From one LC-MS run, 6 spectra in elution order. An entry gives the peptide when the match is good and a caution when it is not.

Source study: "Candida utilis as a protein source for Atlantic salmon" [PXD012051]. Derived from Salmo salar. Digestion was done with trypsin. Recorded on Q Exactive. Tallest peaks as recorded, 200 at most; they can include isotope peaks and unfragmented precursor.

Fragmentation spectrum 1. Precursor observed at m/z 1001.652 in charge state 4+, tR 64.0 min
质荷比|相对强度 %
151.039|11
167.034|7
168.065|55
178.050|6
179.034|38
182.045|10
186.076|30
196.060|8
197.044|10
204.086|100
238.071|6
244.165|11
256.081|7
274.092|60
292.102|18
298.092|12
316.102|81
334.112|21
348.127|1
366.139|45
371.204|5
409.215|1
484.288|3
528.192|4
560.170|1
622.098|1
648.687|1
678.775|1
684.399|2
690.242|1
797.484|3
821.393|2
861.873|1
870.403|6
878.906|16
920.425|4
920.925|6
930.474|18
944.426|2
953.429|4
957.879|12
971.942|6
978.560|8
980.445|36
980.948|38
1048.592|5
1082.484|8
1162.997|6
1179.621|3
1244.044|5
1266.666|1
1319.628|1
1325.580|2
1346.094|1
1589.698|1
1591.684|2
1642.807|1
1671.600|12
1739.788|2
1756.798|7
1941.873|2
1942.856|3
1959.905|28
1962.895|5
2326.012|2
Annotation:
oxonium HexNAc	204.086
oxonium NeuAc-H2O	274.092
oxonium HexNAc-2H2O	168.065
oxonium HexHexNAc	366.139
Y1^2 13C	980.948
Y1^2	980.445
oxonium HexNAc-H2O	186.076
Y1	1959.905
oxonium NeuAc	292.102
Y0^2	878.906
Y0	1756.798
Y3^2	1162.997
Y4^2	1244.044
y10	1048.592
y3	371.204
oxonium Hex2HexNAc	528.192
y4	484.288
y7	797.484
y11	1179.621
y15^2	821.393
y6	684.399
y12	1266.666
Possible sequences:
1. DN(HexNAc5Hex4NeuAc2)C(cam)TSMGGHLSILHSK via the M+1 peak - very likely, 90%
Calculated mass: 4001.6022 Da; Stretches of unproven order: N2-T4, G7-H9, S11-I12, H14-K16

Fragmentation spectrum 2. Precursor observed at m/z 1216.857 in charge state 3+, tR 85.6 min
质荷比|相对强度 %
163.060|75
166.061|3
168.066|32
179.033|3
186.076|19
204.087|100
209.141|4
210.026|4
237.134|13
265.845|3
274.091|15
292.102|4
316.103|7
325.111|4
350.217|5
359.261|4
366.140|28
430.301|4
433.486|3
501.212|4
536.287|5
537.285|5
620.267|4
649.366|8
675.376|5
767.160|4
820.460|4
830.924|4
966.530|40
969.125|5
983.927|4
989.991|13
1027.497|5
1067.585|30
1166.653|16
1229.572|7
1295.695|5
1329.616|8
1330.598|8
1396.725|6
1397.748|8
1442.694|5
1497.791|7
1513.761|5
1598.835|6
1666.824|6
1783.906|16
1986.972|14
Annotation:
oxonium HexNAc	204.087
y8	966.530
oxonium HexNAc-2H2O	168.066
y9	1067.585
oxonium HexHexNAc	366.140
oxonium HexNAc-H2O	186.076
Y0	1783.906
y10	1166.653
Y1	1986.972
y13	1497.791
y14	1598.835
y12	1396.725
y11	1295.695
y4	430.301
y3	359.261
Possible sequences:
1. NATTTEVTPEFYAVLK with an N-glycan of about 1865 Da, composition not settled - very likely, 90%

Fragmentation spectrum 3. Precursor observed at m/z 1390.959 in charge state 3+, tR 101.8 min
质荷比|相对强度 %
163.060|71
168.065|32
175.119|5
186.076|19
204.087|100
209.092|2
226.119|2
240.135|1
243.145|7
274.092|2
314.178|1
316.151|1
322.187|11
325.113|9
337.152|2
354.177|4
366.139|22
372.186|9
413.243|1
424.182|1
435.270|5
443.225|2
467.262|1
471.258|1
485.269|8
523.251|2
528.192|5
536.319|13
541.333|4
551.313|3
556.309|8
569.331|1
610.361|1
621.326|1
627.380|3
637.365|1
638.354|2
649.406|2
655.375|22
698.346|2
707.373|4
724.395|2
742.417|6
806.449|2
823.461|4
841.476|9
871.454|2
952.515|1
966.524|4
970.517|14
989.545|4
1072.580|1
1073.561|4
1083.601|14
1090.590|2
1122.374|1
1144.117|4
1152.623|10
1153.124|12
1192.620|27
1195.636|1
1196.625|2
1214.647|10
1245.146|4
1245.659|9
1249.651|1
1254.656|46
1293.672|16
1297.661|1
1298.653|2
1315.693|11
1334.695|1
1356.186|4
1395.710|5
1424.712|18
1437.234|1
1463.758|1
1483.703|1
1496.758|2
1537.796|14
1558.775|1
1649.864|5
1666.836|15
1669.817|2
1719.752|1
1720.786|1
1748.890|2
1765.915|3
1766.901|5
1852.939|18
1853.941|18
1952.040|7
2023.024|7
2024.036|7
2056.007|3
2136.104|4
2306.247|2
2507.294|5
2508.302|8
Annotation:
oxonium HexNAc	204.087
oxonium HexNAc-2H2O	168.065
b6	655.375
oxonium HexHexNAc	366.139
oxonium HexNAc-H2O	186.076
b17-NH3 13C	1853.941
b17-NH3	1852.939
b10	1083.601
b9	970.517
y4	536.319
Y0^2 13C	1153.124
y2	322.187
b12	1315.693
Y0^2	1152.623
b11	1214.647
b8	841.476
b3	372.186
b4	485.269
Y1 13C	2508.302
b5	556.309
b2	243.145
b7	742.417
Y1	2507.294
b13-NH3	1395.710
oxonium Hex2HexNAc	528.192
y3	435.270
y1	175.119
y14	1649.864
b3-H2O	354.177
y9-NH3	1073.561
y8	989.545
b8-H2O	823.461
a6	627.380
b2-NH3	226.119
b12-NH3	1298.653
y5	649.406
b6-NH3	638.354
y9	1090.590
b7-H2O	724.395
b11-H2O	1196.625
b12-H2O	1297.661
y12	1463.758
b6-H2O	637.365
y11	1334.695
y9-H2O	1072.580
internal SVE	316.151
b9-H2O	952.515
b4-H2O	467.262
Possible sequences:
1. NKEIAVSVEIMTPEN(HexNAc2Hex9)ITIFR via the M+2 peak - very likely, 90%
Calculated mass: 4167.8537 Da; Stretches of unproven order: N1-K2, P13-N15

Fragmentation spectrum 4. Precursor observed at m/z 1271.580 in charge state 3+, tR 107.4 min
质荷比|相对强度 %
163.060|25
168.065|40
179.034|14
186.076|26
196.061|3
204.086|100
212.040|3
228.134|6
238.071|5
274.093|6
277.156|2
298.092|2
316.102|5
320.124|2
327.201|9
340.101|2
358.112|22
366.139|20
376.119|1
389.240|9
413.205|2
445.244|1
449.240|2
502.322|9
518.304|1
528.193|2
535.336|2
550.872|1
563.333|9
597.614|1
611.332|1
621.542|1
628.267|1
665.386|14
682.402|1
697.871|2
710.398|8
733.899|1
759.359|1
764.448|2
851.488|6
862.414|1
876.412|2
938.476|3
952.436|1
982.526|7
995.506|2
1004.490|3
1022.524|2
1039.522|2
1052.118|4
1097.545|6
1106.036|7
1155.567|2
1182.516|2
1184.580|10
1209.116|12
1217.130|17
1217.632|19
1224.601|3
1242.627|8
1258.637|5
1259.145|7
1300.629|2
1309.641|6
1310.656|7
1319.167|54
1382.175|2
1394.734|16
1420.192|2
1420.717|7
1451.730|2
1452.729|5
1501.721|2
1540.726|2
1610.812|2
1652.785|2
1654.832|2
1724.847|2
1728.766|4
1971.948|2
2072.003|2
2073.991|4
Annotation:
oxonium HexNAc	204.086
oxonium HexNAc-2H2O	168.065
oxonium HexNAc-H2O	186.076
oxonium HexHexNAc	366.139
Y0^2 13C	1217.632
Y0^2	1217.130
y12	1394.734
y5	665.386
y10	1184.580
b3	327.201
y3	389.240
y4	502.322
b5	563.333
b6	710.398
y8	982.526
b2	228.134
y9	1097.545
y7	851.488
b13 13C	1452.729
y17^2	1004.490
b8	938.476
a5	535.336
b13	1451.730
b9-NH3	1022.524
y17-H2O^2	995.506
oxonium Hex2HexNAc	528.193
Y2^2	1420.192
b9	1039.522
y12^2	697.871
internal YL	277.156
b16-NH3^2	876.412
b15-NH3	1652.785
internal PISD	413.205
y6	764.448
a6	682.402
Possible sequences:
1. INVVHFN(HexNAc2Hex6)NTPISDMSVYLLEK via the M+1 peak - very likely, 90%
Calculated mass: 3810.7167 Da; Stretches of unproven order: I1-N2, P10-I11, L19-K21

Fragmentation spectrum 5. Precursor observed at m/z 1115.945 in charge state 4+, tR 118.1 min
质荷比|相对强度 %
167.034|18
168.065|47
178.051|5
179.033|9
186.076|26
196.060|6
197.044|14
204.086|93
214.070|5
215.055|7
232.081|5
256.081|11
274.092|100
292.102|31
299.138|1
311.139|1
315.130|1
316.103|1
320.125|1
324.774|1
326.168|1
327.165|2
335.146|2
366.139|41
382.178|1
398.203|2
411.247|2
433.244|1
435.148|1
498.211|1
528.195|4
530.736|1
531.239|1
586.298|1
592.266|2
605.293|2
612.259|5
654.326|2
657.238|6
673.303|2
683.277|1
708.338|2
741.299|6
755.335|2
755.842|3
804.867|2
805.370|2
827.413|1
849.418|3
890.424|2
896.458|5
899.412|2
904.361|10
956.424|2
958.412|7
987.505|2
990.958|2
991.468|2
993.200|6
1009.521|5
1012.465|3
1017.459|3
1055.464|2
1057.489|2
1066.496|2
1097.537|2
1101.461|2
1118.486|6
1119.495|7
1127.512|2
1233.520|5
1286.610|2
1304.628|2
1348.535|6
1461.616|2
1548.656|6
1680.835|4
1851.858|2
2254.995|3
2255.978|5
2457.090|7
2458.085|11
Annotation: no ion series assigned
Possible sequences: no reliable match

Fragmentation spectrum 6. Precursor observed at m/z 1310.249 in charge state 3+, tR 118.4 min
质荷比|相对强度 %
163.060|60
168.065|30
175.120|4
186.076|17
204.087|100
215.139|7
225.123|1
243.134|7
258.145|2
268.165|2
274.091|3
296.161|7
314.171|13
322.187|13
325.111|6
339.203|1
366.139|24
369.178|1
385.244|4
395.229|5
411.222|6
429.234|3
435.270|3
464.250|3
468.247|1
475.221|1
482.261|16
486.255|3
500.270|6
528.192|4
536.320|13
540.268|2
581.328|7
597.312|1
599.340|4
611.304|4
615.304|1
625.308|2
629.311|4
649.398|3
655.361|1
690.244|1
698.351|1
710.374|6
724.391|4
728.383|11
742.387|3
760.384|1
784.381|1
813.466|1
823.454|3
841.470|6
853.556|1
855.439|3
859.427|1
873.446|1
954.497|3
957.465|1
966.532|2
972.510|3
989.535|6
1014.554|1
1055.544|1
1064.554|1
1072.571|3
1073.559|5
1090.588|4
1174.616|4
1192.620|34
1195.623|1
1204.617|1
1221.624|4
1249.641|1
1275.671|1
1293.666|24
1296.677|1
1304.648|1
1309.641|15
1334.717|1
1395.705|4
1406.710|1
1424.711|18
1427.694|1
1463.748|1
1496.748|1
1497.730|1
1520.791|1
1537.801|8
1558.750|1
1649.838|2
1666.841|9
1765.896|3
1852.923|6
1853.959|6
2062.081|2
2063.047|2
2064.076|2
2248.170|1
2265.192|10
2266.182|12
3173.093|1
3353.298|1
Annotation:
oxonium HexNAc	204.087
oxonium HexNAc-2H2O	168.065
oxonium HexHexNAc	366.139
oxonium HexNAc-H2O	186.076
b5-H2O	482.261
b3	314.171
y2	322.187
y4	536.320
Y1 13C	2266.182
b7	728.383
Y1	2265.192
a2	215.139
b3-H2O	296.161
b6-H2O	581.328
b2	243.134
b8	841.470
b7-H2O	710.374
y8	989.535
b5	500.270
b10	1073.559
b4-H2O	395.229
y1	175.120
b6	599.340
y9	1090.588
b13-H2O	1395.705
y10	1221.624
oxonium Hex2HexNAc	528.192
b9	972.510
b8-H2O	823.454
y3	435.270
y9-H2O	1072.571
internal SVEI	429.234
y5	649.398
b9-H2O	954.497
Y0	2062.081
y14	1649.838
internal AVS	258.145
b2-H2O	225.123
b10-H2O	1055.544
y12	1463.748
y11	1334.717
y10-NH3	1204.617
internal EIMT	475.221
a8	813.466
Possible sequences:
1. EIAVSVEIMTPEN(HexNAc2Hex9)ITIFR via the M+2 peak - very likely, 90%
Calculated mass: 3925.7158 Da; Stretches of unproven order: E1-I2, P11-N13